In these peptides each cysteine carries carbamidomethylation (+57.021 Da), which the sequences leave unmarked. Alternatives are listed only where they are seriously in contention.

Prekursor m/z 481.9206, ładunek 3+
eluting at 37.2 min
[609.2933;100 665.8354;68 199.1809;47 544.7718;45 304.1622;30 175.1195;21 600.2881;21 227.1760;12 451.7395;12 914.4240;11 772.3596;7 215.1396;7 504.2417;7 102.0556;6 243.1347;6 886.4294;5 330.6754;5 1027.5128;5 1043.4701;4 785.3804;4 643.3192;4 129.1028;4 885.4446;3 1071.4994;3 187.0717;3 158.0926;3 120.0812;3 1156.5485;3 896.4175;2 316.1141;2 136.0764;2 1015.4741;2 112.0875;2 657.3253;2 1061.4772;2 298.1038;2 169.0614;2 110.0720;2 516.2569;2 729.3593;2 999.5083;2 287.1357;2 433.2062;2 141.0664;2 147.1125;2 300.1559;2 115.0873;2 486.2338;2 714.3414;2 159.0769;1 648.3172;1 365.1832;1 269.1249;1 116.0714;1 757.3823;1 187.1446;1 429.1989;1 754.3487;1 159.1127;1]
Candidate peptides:
- ILEGELERAEER	very high
Modified residues: none | Monoisotopic mass: 1442.7365 Da | Matched intensity: 85% | Cleavages seen: 10 of 11 | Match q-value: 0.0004 | From protein: Tropomyosin alpha-4 chain (TPM4, P67936) | Position in protein: 135-146 | Precursor neutral mass: 1442.740 Da
Fragment ions:
[609.2933;100[y10++] 665.8354;68[y11++] 199.1809;47[a2] 544.7718;45[y9++] 304.1622;30[y2] 175.1195;21[y1] 600.2881;21[y10-H2O++] 227.1760;12[b2] 451.7395;12[y7++] 914.4240;11[?] 772.3596;7[y6-NH3] 215.1396;7[int LE-CO] 504.2417;7[y4] 102.0556;6[E immonium] 243.1347;6[int LE] 886.4294;5[?] 330.6754;5[y5++] 1027.5128;5[?] 1043.4701;4[?] 785.3804;4[?] 643.3192;4[y5-NH3] 129.1028;4[?] 885.4446;3[y7-NH3] 1071.4994;3[?] 187.0717;3[int EG] 158.0926;3[y1-NH3] 120.0812;3[?] 1156.5485;3[?] 896.4175;2[?] 316.1141;2[int EGE] 136.0764;2[?] 1015.4741;2[?] 112.0875;2[R-NH3 immonium] 657.3253;2[y11-NH3++] 1061.4772;2[?] 298.1038;2[int EGE-H2O] 169.0614;2[int EG-H2O] 110.0720;2[?] 516.2569;2[y8++] 729.3593;2[?] 999.5083;2[?] 287.1357;2[y2-NH3] 433.2062;2[y3] 141.0664;2[?] 147.1125;2[?] 300.1559;2[int LEG] 115.0873;2[?] 486.2338;2[y4-H2O] 714.3414;2[?] 159.0769;1[int EG-CO] 648.3172;1[?] 365.1832;1[?] 269.1249;1[?] 116.0714;1[?] 757.3823;1[?] 187.1446;1[?] 429.1989;1[int LEGE] 754.3487;1[?] 159.1127;1[?]]

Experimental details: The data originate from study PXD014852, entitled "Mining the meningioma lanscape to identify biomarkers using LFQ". The analysed material came from Homo sapiens. Conditions of this sample: material: brain tumor tissue; clinical group: meningioma. Enzymatic digestion was performed using trypsin. Instrument: Q Exactive, HCD.